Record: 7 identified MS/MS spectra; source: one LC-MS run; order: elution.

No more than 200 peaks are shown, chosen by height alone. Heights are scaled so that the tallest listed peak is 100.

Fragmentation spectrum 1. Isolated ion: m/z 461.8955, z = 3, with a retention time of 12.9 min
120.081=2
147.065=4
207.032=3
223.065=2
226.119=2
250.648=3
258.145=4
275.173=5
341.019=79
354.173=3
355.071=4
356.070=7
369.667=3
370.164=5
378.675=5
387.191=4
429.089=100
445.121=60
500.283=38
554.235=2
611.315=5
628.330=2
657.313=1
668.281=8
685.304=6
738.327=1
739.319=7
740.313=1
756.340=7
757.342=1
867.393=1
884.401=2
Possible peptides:
  QSHFANAQPQQK	90%
Calculated mass: 1382.6691 Da
Cleavages seen: 4 of 11
Explained peaks:
ion	m/z
y2	275.173
y4	500.283
y4 2+	250.648
b6	685.304
b7	756.340
b7 2+	378.675
b8	884.401
y2-NH3	258.145
y5-NH3	611.315
b5-NH3	554.235
b6-NH3	668.281
b7-H2O	738.327
b7-NH3	739.319
b7-H2O 2+	369.667
b7-NH3 2+	370.164
a6	657.313
imm F	120.081
b7 iso1	757.342

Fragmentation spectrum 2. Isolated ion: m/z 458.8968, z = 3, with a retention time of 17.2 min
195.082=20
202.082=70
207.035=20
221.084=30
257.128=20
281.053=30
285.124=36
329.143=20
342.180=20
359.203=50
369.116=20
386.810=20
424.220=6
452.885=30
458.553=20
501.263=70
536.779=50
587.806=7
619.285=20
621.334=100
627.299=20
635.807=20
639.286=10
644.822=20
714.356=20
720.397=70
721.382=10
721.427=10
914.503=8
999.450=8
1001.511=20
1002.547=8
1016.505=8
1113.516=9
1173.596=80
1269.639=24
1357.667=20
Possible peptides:
  SNTASGHVYVPSR	99%
Calculated mass: 1373.6688 Da
Cleavages seen: 7 of 12
Protein match: Ras GTPase-activating protein-binding protein 1 (LOC101510849, A0A3Q7XG21)
Residues: 235-247
Organism: Cicer arietinum
Explained peaks:
ion	m/z
y3	359.203
y5	621.334
y6	720.397
y9	1001.511
y9 2+	501.263
y10 2+	536.779
y11	1173.596
b2	202.082
b11	1113.516
y3-NH3	342.180
y12-H2O	1269.639
y12-NH3 2+	635.807
b10-NH3	999.450
p-H2O 3+	452.885

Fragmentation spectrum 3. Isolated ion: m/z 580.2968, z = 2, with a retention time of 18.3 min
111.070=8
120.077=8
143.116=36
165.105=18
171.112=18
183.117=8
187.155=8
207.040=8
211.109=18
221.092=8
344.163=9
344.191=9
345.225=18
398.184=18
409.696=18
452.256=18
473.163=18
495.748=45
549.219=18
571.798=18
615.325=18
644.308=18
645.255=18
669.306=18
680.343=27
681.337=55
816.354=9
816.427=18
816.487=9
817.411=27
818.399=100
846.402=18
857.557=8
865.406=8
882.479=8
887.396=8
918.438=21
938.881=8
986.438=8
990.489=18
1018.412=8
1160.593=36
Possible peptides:
  GIATHYGDAVR	98%
Calculated mass: 1158.5782 Da
Cleavages seen: 5 of 10
Protein match: Exportin-2 (LOC101492715, A0A1S2YVN1)
Residues: 398-408
Organism: Cicer arietinum
Explained peaks:
ion	m/z
y3	345.225
y6	680.343
y7	817.411
y8	918.438
b2	171.112
a2	143.116

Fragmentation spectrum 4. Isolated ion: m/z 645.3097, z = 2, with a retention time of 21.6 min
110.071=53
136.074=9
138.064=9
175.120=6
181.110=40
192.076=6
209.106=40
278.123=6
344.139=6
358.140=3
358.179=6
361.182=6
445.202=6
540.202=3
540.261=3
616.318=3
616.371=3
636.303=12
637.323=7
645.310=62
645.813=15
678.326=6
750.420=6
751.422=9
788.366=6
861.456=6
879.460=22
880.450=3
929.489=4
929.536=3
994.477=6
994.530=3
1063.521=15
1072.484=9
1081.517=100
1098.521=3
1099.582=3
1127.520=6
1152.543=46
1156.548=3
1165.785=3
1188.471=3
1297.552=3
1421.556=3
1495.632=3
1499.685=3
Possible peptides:
  HASDELYLGER	99%
Calculated mass: 1288.6048 Da
Cleavages seen: 8 of 10
Protein match: Lipoxygenase (LOC101491283, A0A1S2XBN2)
Residues: 780-790
Organism: Cicer arietinum
Explained peaks:
ion	m/z
y1	175.120
y3	361.182
y5	637.323
y6	750.420
y7	879.460
y8	994.477
y9	1081.517
y10	1152.543
b2	209.106
b5	540.202
y7-H2O	861.456
y9-H2O	1063.521
b3-H2O	278.123
a2	181.110
p-H2O 2+	636.303
p 2+	645.310
imm H	110.071
imm Y	136.074
p 2+ iso1	645.813

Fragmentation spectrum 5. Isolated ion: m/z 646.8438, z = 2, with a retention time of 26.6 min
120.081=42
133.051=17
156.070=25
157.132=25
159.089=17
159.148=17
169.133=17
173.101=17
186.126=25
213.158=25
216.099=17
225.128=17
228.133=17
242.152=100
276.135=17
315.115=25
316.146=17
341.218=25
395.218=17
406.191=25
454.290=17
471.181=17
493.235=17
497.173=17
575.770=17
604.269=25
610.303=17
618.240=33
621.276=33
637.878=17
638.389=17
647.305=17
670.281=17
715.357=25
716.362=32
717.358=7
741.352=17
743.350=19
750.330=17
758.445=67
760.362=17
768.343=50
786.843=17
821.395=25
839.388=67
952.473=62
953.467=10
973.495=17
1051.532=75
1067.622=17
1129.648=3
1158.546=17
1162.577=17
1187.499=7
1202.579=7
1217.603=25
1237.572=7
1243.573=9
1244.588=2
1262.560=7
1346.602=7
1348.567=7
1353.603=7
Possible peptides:
  IQVIAFQSSDGK	99%
Calculated mass: 1291.6772 Da
Cleavages seen: 7 of 11
Protein match: Lys-63-specific deubiquitinase BRCC36-like (LOC101493878, A0A1S2XDR9)
Residues: 141-152
Organism: Cicer arietinum
Explained peaks:
ion	m/z
y4	406.191
y5	493.235
y6	621.276
y7	768.343
y8	839.388
y9	952.473
y10	1051.532
b2	242.152
b3	341.218
y7-H2O	750.330
y11-NH3	1162.577
imm F	120.081

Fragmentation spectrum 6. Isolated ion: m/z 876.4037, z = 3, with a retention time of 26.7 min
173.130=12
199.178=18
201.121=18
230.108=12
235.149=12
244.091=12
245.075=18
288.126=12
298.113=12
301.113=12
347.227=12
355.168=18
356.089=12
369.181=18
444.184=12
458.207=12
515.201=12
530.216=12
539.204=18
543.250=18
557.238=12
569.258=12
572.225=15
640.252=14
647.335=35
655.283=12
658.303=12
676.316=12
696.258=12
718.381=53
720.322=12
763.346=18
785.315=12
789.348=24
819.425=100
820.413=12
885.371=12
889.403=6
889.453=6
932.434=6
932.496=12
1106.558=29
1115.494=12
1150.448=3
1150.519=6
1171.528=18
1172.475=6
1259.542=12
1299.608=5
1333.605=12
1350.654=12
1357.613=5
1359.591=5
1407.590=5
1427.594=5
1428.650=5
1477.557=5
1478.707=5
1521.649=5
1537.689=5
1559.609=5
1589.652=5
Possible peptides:
  LSTGDSLDMTQQDESSITANDATVK	90%
Calculated mass: 2626.1916 Da
Cleavages seen: 10 of 24
Protein match: 5'-methylthioadenosine/S-adenosylhomocysteine nucleosidase 2-like (LOC101501070, A0A1S2Y7P4)
Residues: 169-193
Organism: Cicer arietinum
Explained peaks:
ion	m/z
y3	347.227
y6	647.335
y7	718.381
y8	819.425
y9	932.496
y11	1106.558
y13	1350.654
y14	1478.707
b2	201.121
b8	789.348
b14	1521.649
y13-NH3	1333.605
b6-H2O	543.250
b12-H2O	1259.542
a2	173.130
int(QD)	244.091
int(DE)	245.075
int(AND)	301.113

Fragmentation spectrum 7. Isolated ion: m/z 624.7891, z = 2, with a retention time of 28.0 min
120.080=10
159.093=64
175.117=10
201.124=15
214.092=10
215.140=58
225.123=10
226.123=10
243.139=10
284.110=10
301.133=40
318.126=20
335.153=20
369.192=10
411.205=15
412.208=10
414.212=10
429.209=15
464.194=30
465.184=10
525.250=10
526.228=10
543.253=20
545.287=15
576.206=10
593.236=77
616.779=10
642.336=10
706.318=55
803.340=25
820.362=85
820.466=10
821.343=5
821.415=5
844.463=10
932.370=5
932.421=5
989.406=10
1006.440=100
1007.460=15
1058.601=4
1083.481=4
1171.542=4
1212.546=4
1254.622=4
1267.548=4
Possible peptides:
  EIWNIEEC(cam)R	99%
Calculated mass: 1247.5605 Da
Cleavages seen: 7 of 8
Protein match: Alpha-1,4 glucan phosphorylase (LOC101510928, A0A1S2Y7T1)
Residues: 853-861
Organism: Cicer arietinum
Explained peaks:
ion	m/z
y1	175.117
y2	335.153
y3	464.194
y4	593.236
y5	706.318
y6	820.362
y7	1006.440
b2	243.139
b3	429.209
b4	543.253
y2-NH3	318.126
y4-NH3	576.206
y6-NH3	803.340
y7-NH3	989.406
b2-H2O	225.123
b3-H2O	411.205
b4-H2O	525.250
b4-NH3	526.228
a2	215.140
int(IWN)	414.212
imm W	159.093

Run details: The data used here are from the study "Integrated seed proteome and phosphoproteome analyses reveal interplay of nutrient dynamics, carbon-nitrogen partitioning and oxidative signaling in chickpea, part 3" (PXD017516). Taxonomy: Cicer arietinum. Phenol extraction with methanolic ammonium acetate precipitation, TFE-based in-solution trypsin digestion, TiO2 phosphopeptide enrichment; LC-MS/MS on TripleTOF 6600. Conditions of this sample: material: seed; extract: TiO2 phosphopeptide enrichment. Protein cleavage by trypsin. The instrument used was TripleTOF 6600.